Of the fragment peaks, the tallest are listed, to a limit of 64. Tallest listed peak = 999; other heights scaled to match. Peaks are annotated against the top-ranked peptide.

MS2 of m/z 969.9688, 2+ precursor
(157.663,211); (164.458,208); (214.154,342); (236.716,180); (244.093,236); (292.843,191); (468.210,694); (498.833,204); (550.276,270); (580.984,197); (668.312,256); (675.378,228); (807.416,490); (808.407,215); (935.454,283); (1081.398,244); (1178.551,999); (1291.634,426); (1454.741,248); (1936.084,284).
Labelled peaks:
  550.276 y_4
  807.416 y_7
  935.454 y_8
  1178.551 y_10
  1291.634 y_11
  468.210 b_4-17
  214.154 a_2
  244.093 int. QD
First choice: QIQDYINEQSGINFNR
Confidence: 90%
Alternatives: none close
Modifications: none
Formula: C83H127N25O29
Monoisotopic mass: 1937.9232 Da
Explained intensity: 58%
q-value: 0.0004
Precursor neutral mass: 1937.923 Da

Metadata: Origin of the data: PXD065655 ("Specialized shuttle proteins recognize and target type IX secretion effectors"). The sample material stems from Flavobacterium johnsoniae. Sample details: strain: CJ1827 (streptomycin-resistant derivative of ATCC 17061); material: cell lysate; medium: Casitone Yeast Extract (CYE); extract: anti-GFP co-immunoprecipitation after DSSO cross-linking. Peptides were generated by digestion with trypsin. Instrument: Q Exactive Plus. Note that fragments of known charge are reported as if singly charged.